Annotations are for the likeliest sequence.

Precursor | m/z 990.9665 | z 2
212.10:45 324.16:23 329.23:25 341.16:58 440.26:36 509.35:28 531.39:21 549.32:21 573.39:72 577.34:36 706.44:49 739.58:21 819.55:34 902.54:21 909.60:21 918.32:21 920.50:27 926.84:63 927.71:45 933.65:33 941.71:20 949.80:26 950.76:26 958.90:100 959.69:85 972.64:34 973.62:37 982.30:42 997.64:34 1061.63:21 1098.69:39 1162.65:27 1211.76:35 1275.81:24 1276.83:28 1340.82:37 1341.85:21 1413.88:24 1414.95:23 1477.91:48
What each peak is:
329.23 y(3)
573.39 y(5)
1061.63 y(10)
531.39 y(10)++
1275.81 y(12)
212.10 b(2)
341.16 b(3)
440.26 b(4)
577.34 b(5)
706.44 b(6)
920.50 b(8)
324.16 b(3)-NH3
902.54 b(8)-H2O
549.32 a(5)
819.55 y(7) or b(7)
1162.65 y(11) or b(11)
982.30 parent-H2O++
Proposed peptide: NPEVHELTGGQM[+15.9949]VPM[+15.9949]PGR [secure, 99%]
Chemical formula: C82H133N25O28S2 | Error: -0.4 ppm | Backbone bonds with an ion: 8 of 17 | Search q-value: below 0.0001 | From protein: Heat shock protein HSP28 (HSP28, S8F5A4)

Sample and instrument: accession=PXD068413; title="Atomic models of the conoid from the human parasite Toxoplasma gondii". Sample organism: Toxoplasma gondii. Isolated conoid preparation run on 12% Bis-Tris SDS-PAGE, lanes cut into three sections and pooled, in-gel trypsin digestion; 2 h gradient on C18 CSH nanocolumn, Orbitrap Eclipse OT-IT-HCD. Protease for the digest: trypsin. Instrument: Orbitrap Eclipse. Fragment tolerance: 0.5 m/z.